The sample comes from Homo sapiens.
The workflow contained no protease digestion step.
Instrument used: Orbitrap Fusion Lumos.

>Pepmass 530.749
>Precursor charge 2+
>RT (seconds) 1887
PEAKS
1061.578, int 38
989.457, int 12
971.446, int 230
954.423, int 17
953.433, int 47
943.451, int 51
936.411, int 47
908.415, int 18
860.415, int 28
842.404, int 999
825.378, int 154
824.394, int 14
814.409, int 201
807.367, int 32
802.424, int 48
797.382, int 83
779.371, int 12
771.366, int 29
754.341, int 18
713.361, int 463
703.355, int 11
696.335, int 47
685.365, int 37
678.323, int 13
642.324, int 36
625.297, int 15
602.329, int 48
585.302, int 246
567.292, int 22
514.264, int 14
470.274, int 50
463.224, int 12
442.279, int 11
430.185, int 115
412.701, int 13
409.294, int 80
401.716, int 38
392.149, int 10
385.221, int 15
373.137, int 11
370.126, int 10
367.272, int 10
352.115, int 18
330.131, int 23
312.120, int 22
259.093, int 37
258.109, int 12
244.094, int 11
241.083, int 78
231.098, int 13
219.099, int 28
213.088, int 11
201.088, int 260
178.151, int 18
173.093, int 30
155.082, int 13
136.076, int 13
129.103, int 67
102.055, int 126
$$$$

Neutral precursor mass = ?
1059.483 Da, i.e. (m/z − 1.00728) × 2.

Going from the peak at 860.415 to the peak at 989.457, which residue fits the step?
Between the peaks lies a gap of 129.042, matching glutamate (E), for which the residue mass is 129.043.

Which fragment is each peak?
immonium E 102.055, a2+ 173.093, b2+ 201.088, y2+ 219.099, int(EE-CO) 231.098, int(EE-H2O) 241.083, int(DQ) 244.094, int(QE) 258.109, int(EE) 259.093, y3-H2O+ 330.131, int(DQE) 373.137, int(RLD) 385.221, b7-H2O++ 412.701, a4+ 442.279, b4+ 470.274, int(ERLD) 514.264, b5-H2O+ 567.292, b5+ 585.302, a6+ 685.365, b6-NH3+ 696.335, b6+ 713.361, a7+ 814.409, b7-H2O+ 824.394, b7-NH3+ 825.378, b7+ 842.404, y7+ 860.415, a8+ 943.451, b8-H2O+ 953.433, b8-NH3+ 954.423, b8+ 971.446, y8+ 989.457

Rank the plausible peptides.
AERLDQEEA
Certainty: firm
Other candidates: none in contention